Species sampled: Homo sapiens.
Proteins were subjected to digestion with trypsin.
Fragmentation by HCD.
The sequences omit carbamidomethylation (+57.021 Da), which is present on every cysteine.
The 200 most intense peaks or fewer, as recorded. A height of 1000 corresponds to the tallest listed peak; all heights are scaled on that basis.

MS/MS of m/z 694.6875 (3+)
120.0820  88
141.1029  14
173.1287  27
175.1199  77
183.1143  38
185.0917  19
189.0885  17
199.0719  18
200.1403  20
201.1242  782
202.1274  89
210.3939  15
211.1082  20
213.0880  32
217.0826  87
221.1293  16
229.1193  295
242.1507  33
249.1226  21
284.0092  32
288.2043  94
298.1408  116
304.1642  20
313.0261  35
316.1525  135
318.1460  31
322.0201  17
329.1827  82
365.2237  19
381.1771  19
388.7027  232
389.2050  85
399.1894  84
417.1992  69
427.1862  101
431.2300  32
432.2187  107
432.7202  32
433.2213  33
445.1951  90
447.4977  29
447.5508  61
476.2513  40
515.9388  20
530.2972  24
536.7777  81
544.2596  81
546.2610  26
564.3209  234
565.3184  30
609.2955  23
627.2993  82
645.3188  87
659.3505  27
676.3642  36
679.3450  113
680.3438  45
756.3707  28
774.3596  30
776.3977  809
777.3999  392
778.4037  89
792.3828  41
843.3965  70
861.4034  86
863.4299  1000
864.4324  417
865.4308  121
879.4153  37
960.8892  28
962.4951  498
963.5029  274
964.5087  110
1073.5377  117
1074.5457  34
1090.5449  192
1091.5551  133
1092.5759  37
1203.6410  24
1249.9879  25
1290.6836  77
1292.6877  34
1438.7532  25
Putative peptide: DLSEVTFSLQVSPDFELR [99%]
Elemental formula: C93H144N22O32
Error: +4.3 ppm
Intensity explained: 87%
Backbone bonds with an ion: 14 of 17
Residues whose order the peaks leave open: D1-L2, L9-Q10, F15-E16
Peak labels: 120.0820: immonium F; 175.1199: y1; 185.0917: int. SP; 189.0885: int. SE-CO; 199.0719: int. SE-H2O; 201.1242: a2; 202.1274: a2 isotope; 211.1082: b2-H2O; 213.0880: int. PD; 217.0826: int. SE; 221.1293: int. TF-CO; 229.1193: b2; 242.1507: int. LQ; 249.1226: int. TF; 288.2043: y2; 298.1408: b3-H2O; 316.1525: b3; 329.1827: int. SLQ; 388.7027: y6++; 389.2050: y6++ isotope; 399.1894: int. VSPD; 417.1992: a4; 427.1862: b4-H2O; 432.2187: y7++; 432.7202: y7++ isotope; 433.2213: y7++ 2nd isotope; 445.1951: b4; 476.2513: int. FSLQ; 536.7777: y9-H2O++; 544.2596: b5; 564.3209: y4; 627.2993: b6-H2O; 645.3188: b6; 679.3450: y5; 680.3438: y5 isotope; 776.3977: y6; 777.3999: y6 isotope; 778.4037: y6 2nd isotope; 792.3828: b7; 861.4034: b8-H2O; 863.4299: y7; 864.4324: y7 isotope; 865.4308: y7 2nd isotope; 879.4153: b8; 962.4951: y8; 963.5029: y8 isotope; 964.5087: y8 2nd isotope; 1073.5377: y9-NH3; 1074.5457: y9-NH3 isotope; 1203.6410: y10; 1290.6836: y11